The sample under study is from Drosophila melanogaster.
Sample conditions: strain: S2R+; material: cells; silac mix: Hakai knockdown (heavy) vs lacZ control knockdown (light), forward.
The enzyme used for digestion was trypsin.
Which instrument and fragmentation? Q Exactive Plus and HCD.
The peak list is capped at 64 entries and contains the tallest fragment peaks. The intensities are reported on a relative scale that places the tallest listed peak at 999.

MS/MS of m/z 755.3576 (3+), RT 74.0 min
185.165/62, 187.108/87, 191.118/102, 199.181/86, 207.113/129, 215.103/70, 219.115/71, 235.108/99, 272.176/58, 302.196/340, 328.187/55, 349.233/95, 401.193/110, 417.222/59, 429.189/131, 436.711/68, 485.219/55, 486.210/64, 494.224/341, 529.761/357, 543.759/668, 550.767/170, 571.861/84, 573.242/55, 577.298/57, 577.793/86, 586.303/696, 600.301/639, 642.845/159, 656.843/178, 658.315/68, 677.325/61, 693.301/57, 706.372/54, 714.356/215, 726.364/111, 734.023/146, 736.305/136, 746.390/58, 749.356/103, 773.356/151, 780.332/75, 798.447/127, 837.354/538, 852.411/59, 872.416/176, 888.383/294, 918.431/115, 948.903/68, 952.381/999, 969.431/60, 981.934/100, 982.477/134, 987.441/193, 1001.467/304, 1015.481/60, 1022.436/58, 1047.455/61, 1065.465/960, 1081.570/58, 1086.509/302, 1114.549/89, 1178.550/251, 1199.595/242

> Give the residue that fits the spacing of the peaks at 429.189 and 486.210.
The gap comes to 57.021. The residue that fits is glycine (G), residue mass 57.021.

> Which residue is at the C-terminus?
Lysine (K).

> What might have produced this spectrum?
YAGHGSYK(+8.01)DVIIDGSM(+15.99)EDFK(+8.01) (confidence 0.99)

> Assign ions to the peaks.
302.20 y2, 417.22 y3, 693.30 y5, 780.33 y6, 837.35 y7, 952.38 y8, 1065.47 y9, 1178.55 y10, 918.43 y16²⁺, 658.32 y17³⁺, 1015.48 y18²⁺, 677.33 y18³⁺, 235.11 b2, 429.19 b4, 486.21 b5, 573.24 b6, 736.31 b7, 872.42 b8, 436.71 b8²⁺, 987.44 b9, 494.22 b9²⁺, 1086.51 b10, 543.76 b10²⁺, 1199.60 b11, 600.30 b11²⁺, 656.84 b12²⁺, 714.36 b13²⁺, 981.93 b18²⁺, 773.36 y7-CH4SO, 888.38 y8-CH4SO, 1001.47 y9-CH4SO, 1047.46 y9-H2O, 1114.55 y10-CH4SO, 969.43 b9-H2O, 485.22 b9-H2O²⁺, 207.11 a2, 401.19 a4, 734.02 prec-CH4SO³⁺, 749.36 prec-H2O³⁺, 187.11 internal DV-CO, 215.10 internal DV, 328.19 internal DVI